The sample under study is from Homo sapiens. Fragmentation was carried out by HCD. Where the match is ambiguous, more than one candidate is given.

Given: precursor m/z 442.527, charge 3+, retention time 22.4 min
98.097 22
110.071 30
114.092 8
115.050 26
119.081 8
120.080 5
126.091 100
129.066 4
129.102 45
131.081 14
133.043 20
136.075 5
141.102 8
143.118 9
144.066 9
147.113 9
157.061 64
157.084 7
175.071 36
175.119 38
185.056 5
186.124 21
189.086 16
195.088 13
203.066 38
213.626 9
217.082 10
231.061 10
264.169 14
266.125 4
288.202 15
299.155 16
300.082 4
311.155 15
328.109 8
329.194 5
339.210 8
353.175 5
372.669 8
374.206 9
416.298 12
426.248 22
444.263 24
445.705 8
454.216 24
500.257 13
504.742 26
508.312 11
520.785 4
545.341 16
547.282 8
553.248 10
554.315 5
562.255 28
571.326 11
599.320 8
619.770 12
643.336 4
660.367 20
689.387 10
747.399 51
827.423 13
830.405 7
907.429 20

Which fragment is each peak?
175.119	y1+
288.202	y2+
416.298	y3+
545.341	y4+
660.367	y5+
747.399	y6+
374.206	y6++
907.429	y7+
454.216	y7++
504.742	y8++
562.255	y9++
619.770	y10++
203.066	b2+
264.169	y4-H2O++
643.336	y5-NH3+
445.705	y7-NH3++
553.248	y9-H2O++
185.056	b2-H2O+
300.082	b3-H2O+
175.071	a2+
133.043	imm(C(cam))

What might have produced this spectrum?
1. SDDTC[+57.0215]SDEKIR, probability 99%

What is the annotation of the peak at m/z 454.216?
mz=454.216; ion=y7++; description=the last 7 residues (CSDEKIR), charge 2+

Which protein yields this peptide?
Transitional endoplasmic reticulum ATPase (VCP, P55072), residues 73 to 83.